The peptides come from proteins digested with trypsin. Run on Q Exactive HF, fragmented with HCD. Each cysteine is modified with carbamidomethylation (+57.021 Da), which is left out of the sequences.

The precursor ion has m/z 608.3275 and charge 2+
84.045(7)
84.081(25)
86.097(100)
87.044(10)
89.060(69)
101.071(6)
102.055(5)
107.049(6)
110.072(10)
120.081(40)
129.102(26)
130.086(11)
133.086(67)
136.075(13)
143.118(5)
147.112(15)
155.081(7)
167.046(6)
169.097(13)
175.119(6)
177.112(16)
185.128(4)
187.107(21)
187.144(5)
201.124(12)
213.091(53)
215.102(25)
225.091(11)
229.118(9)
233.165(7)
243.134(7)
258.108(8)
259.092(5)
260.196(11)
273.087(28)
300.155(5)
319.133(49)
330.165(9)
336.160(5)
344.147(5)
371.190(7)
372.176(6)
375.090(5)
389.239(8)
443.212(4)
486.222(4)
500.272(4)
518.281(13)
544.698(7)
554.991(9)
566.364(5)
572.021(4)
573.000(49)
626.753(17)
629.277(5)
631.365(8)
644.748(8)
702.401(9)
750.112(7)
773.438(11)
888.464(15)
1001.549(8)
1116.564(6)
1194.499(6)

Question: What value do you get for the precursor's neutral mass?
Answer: A neutral mass of 1214.640 Da follows from (m/z − 1.00728) × 2.

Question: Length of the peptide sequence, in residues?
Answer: 11 amino acid residues.

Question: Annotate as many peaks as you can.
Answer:
84.045 E-H2O immonium
84.081 K-NH3 immonium
86.097 L/I immonium
102.055 E immonium
129.102 y1-H2O
130.086 y1-NH3
147.112 y1
187.107 a2
215.102 b2
258.108 internal DAA
260.196 y2
300.155 internal LDA
344.147 internal DLD
371.190 internal LDAA
372.176 internal IEE
389.239 y3
443.212 b4
500.272 y4-H2O
518.281 y4
631.365 y5
702.401 y6
773.438 y7
888.464 y8
1001.549 y9

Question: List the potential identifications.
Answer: {"VDLDAAIEELK": "99%"}

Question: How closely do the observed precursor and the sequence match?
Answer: Taking 608.3270 as the calculated m/z, the error equals +0.8 ppm.

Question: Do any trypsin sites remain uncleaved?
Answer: Zero.